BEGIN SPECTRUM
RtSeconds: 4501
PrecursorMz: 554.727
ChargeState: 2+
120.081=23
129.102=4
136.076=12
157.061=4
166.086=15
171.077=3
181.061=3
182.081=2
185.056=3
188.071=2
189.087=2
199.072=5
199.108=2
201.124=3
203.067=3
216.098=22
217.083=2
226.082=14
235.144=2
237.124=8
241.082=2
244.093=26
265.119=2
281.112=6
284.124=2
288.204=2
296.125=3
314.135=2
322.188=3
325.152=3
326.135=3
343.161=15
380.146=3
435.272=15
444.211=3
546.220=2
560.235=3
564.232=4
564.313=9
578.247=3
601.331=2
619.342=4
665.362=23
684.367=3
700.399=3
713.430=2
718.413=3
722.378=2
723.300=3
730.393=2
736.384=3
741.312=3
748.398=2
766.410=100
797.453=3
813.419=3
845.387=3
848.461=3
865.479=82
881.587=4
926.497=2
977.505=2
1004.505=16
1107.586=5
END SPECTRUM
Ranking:
1. TYDPTYSDF (very strong)
Modifications: none
Chemical formula: C51H65N9O19
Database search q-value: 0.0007
Protein match: Vitamin D3 receptor (VDR, P11473)
Peak assignments: y1 at 166.086 | y2 at 281.112 | b2 at 265.119 | b3 at 380.146 | b5 at 578.247 | b6 at 741.312 | b5-H2O at 560.235 | b6-H2O at 723.300 | a2 at 237.124 | p-NH3²⁺ at 546.220 | imm F at 120.081 | imm Y at 136.076
Likely also present: NEVTTEIRF (2+), giving b2 at 244.093 | y2 at 322.188 | b3 at 343.161 | y3 at 435.272 | b4 at 444.211 | y4 at 564.313 | y5 at 665.362 | y6 at 766.410 | y7 at 865.479

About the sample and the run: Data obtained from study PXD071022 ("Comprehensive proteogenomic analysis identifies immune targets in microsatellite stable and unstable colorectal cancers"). The material is from Homo sapiens. Digestion enzyme: none used. MS/MS acquired on Orbitrap Ascend.